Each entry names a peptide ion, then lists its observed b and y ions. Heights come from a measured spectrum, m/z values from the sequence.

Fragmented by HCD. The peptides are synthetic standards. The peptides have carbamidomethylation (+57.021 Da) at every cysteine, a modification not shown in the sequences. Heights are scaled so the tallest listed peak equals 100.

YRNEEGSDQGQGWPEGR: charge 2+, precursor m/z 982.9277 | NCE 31
Mz 1733.715; relInt 9; label b15
Mz 1507.620; relInt 19; label b13
Mz 1273.556; relInt 11; label y12
Mz 1014.475; relInt 92; label y9
Mz 951.380; relInt 100; label b8
Mz 692.300; relInt 11; label b5
Mz 563.257; relInt 10; label b4
Mz 458.236; relInt 35; label y4
Mz 232.140; relInt 43; label y2
Mz 175.119; relInt 5; label y1

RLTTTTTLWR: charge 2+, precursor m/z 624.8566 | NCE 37
Mz 1092.605; relInt 41; label y9
Mz 1074.594; relInt 19; label b9
Mz 979.521; relInt 52; label y8
Mz 888.515; relInt 55; label b8
Mz 878.473; relInt 17; label y7
Mz 777.425; relInt 16; label y6
Mz 775.431; relInt 43; label b7
Mz 676.378; relInt 9; label y5
Mz 674.383; relInt 9; label b6
Mz 575.330; relInt 6; label y4
Mz 573.336; relInt 7; label b5
Mz 537.801; relInt 4; label b9^2
Mz 474.282; relInt 5; label y3
Mz 371.240; relInt 2; label b3
Mz 361.198; relInt 12; label y2
Mz 270.192; relInt 4; label b2
Mz 175.119; relInt 100; label y1

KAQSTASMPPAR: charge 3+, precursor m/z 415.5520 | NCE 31
Mz 805.387; relInt 3; label b8
Mz 729.371; relInt 4; label y7
Mz 674.347; relInt 18; label b7
Mz 658.334; relInt 10; label y6
Mz 587.315; relInt 9; label b6
Mz 571.302; relInt 7; label y5
Mz 516.278; relInt 5; label b5
Mz 440.262; relInt 100; label y4
Mz 415.230; relInt 54; label b4
Mz 343.209; relInt 33; label y3
Mz 337.677; relInt 2; label b7^2
Mz 328.198; relInt 2; label b3
Mz 246.156; relInt 3; label y2
Mz 220.634; relInt 26; label y4^2
Mz 200.139; relInt 5; label b2
Mz 175.119; relInt 23; label y1

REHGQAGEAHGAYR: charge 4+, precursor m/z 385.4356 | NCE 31
Mz 931.438; relInt 7; label y9
Mz 865.391; relInt 7; label b8
Mz 860.401; relInt 7; label y8
Mz 736.349; relInt 7; label b7
Mz 679.327; relInt 5; label b6
Mz 674.337; relInt 7; label y6
Mz 608.290; relInt 5; label b5
Mz 603.300; relInt 27; label y5
Mz 537.247; relInt 4; label b10^2
Mz 480.231; relInt 15; label b4
Mz 468.718; relInt 14; label b9^2
Mz 466.241; relInt 100; label y4
Mz 433.199; relInt 28; label b8^2
Mz 430.704; relInt 20; label y8^2
Mz 423.210; relInt 19; label b3
Mz 409.219; relInt 13; label y3
Mz 377.508; relInt 5; label b11^3
Mz 368.678; relInt 19; label b7^2
Mz 358.501; relInt 7; label b10^3
Mz 340.167; relInt 16; label b6^2
Mz 337.672; relInt 18; label y6^2
Mz 304.649; relInt 42; label b5^2
Mz 302.154; relInt 31; label y5^2
Mz 286.151; relInt 25; label b2
Mz 240.619; relInt 10; label b4^2
Mz 212.109; relInt 46; label b3^2
Mz 175.119; relInt 20; label y1

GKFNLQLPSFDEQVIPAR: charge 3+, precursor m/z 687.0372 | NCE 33
Mz 1504.743; relInt 1; label b13
Mz 1376.684; relInt 2; label b12
Mz 1371.727; relInt 1; label y12
Mz 1258.643; relInt 11; label y11
Mz 1247.642; relInt 4; label b11
Mz 1161.590; relInt 12; label y10
Mz 1132.615; relInt 3; label b10
Mz 1074.558; relInt 9; label y9
Mz 985.547; relInt 6; label b9
Mz 927.489; relInt 22; label y8
Mz 812.462; relInt 21; label y7
Mz 801.462; relInt 31; label b7
Mz 752.875; relInt 1; label b13^2
Mz 688.846; relInt 2; label b12^2
Mz 688.378; relInt 15; label b6
Mz 683.420; relInt 38; label y6
Mz 629.825; relInt 13; label y11^2
Mz 555.361; relInt 69; label y5
Mz 456.293; relInt 82; label y4
Mz 401.235; relInt 1; label b7^2
Mz 344.692; relInt 1; label b6^2
Mz 343.209; relInt 100; label y3
Mz 342.214; relInt 1; label y6^2
Mz 280.663; relInt 1; label b5^2
Mz 246.156; relInt 3; label y2
Mz 228.650; relInt 1; label y4^2
Mz 186.124; relInt 8; label b2
Mz 175.119; relInt 20; label y1
Mz 172.108; relInt 4; label y3^2

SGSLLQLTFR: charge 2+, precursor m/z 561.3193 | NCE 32
Mz 1034.599; relInt 2; label y9
Mz 977.578; relInt 8; label y8
Mz 890.546; relInt 18; label y7
Mz 777.462; relInt 93; label y6
Mz 699.404; relInt 1; label b7
Mz 664.378; relInt 100; label y5
Mz 586.320; relInt 2; label b6
Mz 536.319; relInt 43; label y4
Mz 458.261; relInt 6; label b5
Mz 445.777; relInt 1; label y7^2
Mz 423.235; relInt 26; label y3
Mz 389.235; relInt 4; label y6^2
Mz 345.177; relInt 14; label b4
Mz 332.692; relInt 1; label y5^2
Mz 322.187; relInt 10; label y2
Mz 232.093; relInt 32; label b3
Mz 175.119; relInt 7; label y1
Mz 145.061; relInt 9; label b2

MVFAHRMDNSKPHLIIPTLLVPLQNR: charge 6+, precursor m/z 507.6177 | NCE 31
Mz 1101.587; relInt 4; label b19^2
Mz 1045.045; relInt 8; label b18^2
Mz 988.449; relInt 2; label b8
Mz 945.995; relInt 18; label b16^2
Mz 889.453; relInt 7; label b15^2
Mz 832.911; relInt 3; label b14^2
Mz 734.727; relInt 3; label b19^3
Mz 726.426; relInt 5; label y6
Mz 697.033; relInt 11; label b18^3
Mz 663.350; relInt 7; label b17^3
Mz 630.999; relInt 32; label b16^3
Mz 627.357; relInt 100; label y5
Mz 593.305; relInt 13; label b15^3
Mz 575.358; relInt 2; label y15^3
Mz 555.610; relInt 5; label b14^3
Mz 530.305; relInt 19; label y4
Mz 494.728; relInt 3; label b8^2
Mz 417.220; relInt 25; label y3
Mz 378.185; relInt 2; label b3
Mz 314.182; relInt 46; label y5^2
Mz 289.162; relInt 4; label y2
Mz 231.116; relInt 9; label b2
Mz 175.119; relInt 6; label y1

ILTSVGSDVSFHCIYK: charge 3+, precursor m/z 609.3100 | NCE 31
Mz 1411.667; relInt 10; label y12
Mz 1312.599; relInt 70; label y11
Mz 1255.578; relInt 20; label y10
Mz 1168.546; relInt 21; label y9
Mz 1053.519; relInt 24; label y8
Mz 954.450; relInt 70; label y7
Mz 867.418; relInt 29; label y6
Mz 856.919; relInt 16; label y15^2
Mz 800.377; relInt 84; label y14^2
Mz 749.853; relInt 47; label y13^2
Mz 720.350; relInt 29; label y5
Mz 706.337; relInt 54; label y12^2
Mz 656.803; relInt 100; label y11^2
Mz 628.292; relInt 21; label y10^2
Mz 584.776; relInt 9; label y9^2
Mz 583.291; relInt 29; label y4
Mz 527.263; relInt 16; label y8^2
Mz 477.729; relInt 10; label y7^2
Mz 434.213; relInt 15; label y6^2
Mz 423.260; relInt 10; label y3
Mz 328.223; relInt 10; label b3
Mz 310.176; relInt 33; label y2
Mz 227.175; relInt 76; label b2
Mz 147.113; relInt 28; label y1

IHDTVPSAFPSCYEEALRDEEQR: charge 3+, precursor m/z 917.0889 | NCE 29
Mz 1250.058; relInt 17; label y21^2
Mz 1192.545; relInt 10; label y20^2
Mz 1145.555; relInt 1; label y9
Mz 1142.021; relInt 7; label y19^2
Mz 1092.487; relInt 100; label y18^2
Mz 1043.960; relInt 3; label y17^2
Mz 1016.512; relInt 1; label y8
Mz 1000.444; relInt 2; label y16^2
Mz 968.484; relInt 1; label b9
Mz 964.926; relInt 3; label y15^2
Mz 891.392; relInt 6; label y14^2
Mz 821.415; relInt 1; label b8
Mz 676.290; relInt 1; label y5
Mz 573.281; relInt 1; label y9^2
Mz 566.293; relInt 16; label b5
Mz 561.263; relInt 6; label y4
Mz 508.760; relInt 1; label y8^2
Mz 467.225; relInt 11; label b4
Mz 432.220; relInt 2; label y3
Mz 366.177; relInt 11; label b3
Mz 303.178; relInt 7; label y2
Mz 251.150; relInt 24; label b2
Mz 175.119; relInt 3; label y1

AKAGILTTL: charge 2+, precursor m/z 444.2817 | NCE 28
Mz 816.519; relInt 4; label y8
Mz 756.461; relInt 44; label b8
Mz 688.424; relInt 6; label y7
Mz 655.414; relInt 44; label b7
Mz 554.366; relInt 39; label b6
Mz 447.281; relInt 6; label y4
Mz 441.282; relInt 30; label b5
Mz 378.734; relInt 2; label b8^2
Mz 334.197; relInt 15; label y3
Mz 328.198; relInt 4; label b4
Mz 271.176; relInt 4; label b3
Mz 233.150; relInt 100; label y2
Mz 200.139; relInt 28; label b2
Mz 132.102; relInt 72; label y1

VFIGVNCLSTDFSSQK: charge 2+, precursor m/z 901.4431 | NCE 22
Mz 1442.658; relInt 38; label y13
Mz 1353.651; relInt 4; label b12
Mz 1286.568; relInt 47; label y11
Mz 1172.525; relInt 30; label y10
Mz 1012.495; relInt 14; label y9
Mz 903.476; relInt 6; label b8
Mz 899.411; relInt 20; label y8
Mz 851.909; relInt 12; label y15^2
Mz 812.378; relInt 6; label y7
Mz 778.375; relInt 100; label y14^2
Mz 721.833; relInt 35; label y13^2
Mz 711.331; relInt 4; label y6
Mz 630.361; relInt 5; label b6
Mz 596.304; relInt 4; label y5
Mz 516.318; relInt 13; label b5
Mz 449.235; relInt 6; label y4
Mz 417.250; relInt 12; label b4
Mz 362.203; relInt 4; label y3
Mz 360.228; relInt 6; label b3
Mz 247.144; relInt 28; label b2

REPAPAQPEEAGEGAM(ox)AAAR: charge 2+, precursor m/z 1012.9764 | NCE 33
Mz 1419.650; relInt 9; label b14
Mz 1362.628; relInt 52; label b13
Mz 1275.563; relInt 23; label y13
Mz 1176.564; relInt 10; label b11
Mz 1105.527; relInt 59; label b10
Mz 1049.468; relInt 12; label y11
Mz 976.485; relInt 56; label b9
Mz 920.425; relInt 44; label y10
Mz 870.404; relInt 10; label y18^2
Mz 819.365; relInt 10; label b16^2
Mz 750.389; relInt 100; label b7
Mz 745.847; relInt 7; label b15^2
Mz 710.329; relInt 10; label b14^2
Mz 663.324; relInt 50; label y7
Mz 622.331; relInt 9; label b6
Mz 454.241; relInt 54; label b4
Mz 388.230; relInt 26; label y4
Mz 317.193; relInt 7; label y3
Mz 286.151; relInt 94; label b2
Mz 246.156; relInt 10; label y2
Mz 175.119; relInt 84; label y1